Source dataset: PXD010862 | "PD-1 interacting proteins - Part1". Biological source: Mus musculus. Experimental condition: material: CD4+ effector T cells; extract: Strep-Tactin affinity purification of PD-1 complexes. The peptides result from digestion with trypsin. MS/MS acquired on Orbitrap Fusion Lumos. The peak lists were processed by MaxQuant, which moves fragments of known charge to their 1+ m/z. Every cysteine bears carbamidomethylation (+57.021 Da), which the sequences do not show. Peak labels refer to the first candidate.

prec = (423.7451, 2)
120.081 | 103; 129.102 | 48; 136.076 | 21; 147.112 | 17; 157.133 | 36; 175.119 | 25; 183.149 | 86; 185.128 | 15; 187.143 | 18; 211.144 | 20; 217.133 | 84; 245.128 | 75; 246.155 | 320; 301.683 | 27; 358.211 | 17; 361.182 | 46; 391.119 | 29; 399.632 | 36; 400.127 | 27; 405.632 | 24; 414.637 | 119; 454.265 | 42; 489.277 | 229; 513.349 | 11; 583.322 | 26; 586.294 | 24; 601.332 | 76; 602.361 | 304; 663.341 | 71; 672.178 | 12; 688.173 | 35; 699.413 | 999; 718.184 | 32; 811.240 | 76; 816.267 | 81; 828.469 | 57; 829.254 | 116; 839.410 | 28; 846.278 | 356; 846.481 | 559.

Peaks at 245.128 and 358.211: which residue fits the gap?
The distance between the peaks is 113.083, which fits the residue mass of leucine or isoleucine (L/I), 113.084.

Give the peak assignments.
175.119: y1
246.155: y2
361.182: y3
489.277: y4
602.361: y5
301.683: y5^2+
699.413: y6
245.128: b2
358.211: b3
601.332: b5
583.322: b5-H2O
217.133: a2
846.481: precursor
183.149: internal PI-CO
211.144: internal PI
454.265: internal PIKD
120.081: F immonium

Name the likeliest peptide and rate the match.
FPIKDAR
Confidence: secure, 99%
Alternatives: nothing close

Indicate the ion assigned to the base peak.
The ion y6 gives the peak at m/z 699.413; it corresponds to the last 6 residues (PIKDAR), charge 1+.

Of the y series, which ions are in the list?
y1, y2, y3, y4, y5 and y6.

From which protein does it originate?
Receptor-type tyrosine-protein phosphatase C (Ptprc, P06800), residues 656 to 662; it is shared, with other genes numbering 1.